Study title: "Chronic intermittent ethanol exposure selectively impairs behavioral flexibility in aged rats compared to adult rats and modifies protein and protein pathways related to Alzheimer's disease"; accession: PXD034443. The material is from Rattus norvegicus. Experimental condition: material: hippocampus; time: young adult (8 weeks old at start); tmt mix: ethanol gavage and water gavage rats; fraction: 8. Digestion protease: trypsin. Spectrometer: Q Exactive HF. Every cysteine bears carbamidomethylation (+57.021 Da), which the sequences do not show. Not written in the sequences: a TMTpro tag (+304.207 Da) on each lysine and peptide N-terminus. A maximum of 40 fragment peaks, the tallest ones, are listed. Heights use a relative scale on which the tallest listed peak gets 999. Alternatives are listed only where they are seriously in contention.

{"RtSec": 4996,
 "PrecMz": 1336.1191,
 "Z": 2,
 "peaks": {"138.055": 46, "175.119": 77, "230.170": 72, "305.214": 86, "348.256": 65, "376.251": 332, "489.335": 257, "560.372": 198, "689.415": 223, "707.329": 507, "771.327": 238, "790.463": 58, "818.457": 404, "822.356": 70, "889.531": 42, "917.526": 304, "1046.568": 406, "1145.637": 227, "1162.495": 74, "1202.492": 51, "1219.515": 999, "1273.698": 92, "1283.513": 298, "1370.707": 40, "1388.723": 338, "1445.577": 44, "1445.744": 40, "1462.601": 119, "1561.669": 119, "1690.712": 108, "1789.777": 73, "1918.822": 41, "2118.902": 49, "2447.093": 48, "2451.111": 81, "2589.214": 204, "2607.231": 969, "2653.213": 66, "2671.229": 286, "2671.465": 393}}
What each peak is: 175.119: y1, 305.214: tag ion, 348.256: a1, 376.251: b1, 489.335: b2, 560.372: b3, 689.415: b4, 707.329: y6-64, 771.327: y6, 790.463: a5, 818.457: b5, 822.356: y7-64, 889.531: a6, 917.526: b6, 1046.568: b7, 1145.637: b8, 1162.495: y10-64, 1219.515: y11-64, 1273.698: b9, 1283.513: y11, 1370.707: b10-18, 1388.723: b10, 1445.744: b11, 1462.601: y13-64, 1561.669: y14-64, 1690.712: y15-64, 1789.777: y16-64, 1918.822: y17-64, 2118.902: y19-64, 2671.229: parent
Top candidate: ALAEEVEVQDGPNEDGNMFM(+15.99)R (50%) or ALAEEVEVQDGPNEDGNM(+15.99)FMR (50%)
Source protein: Cytochrome c-1 (Cyc1, D3ZFQ8); Residues: 148-168; Taxon: Rattus norvegicus; Observed mass: 2670.224 Da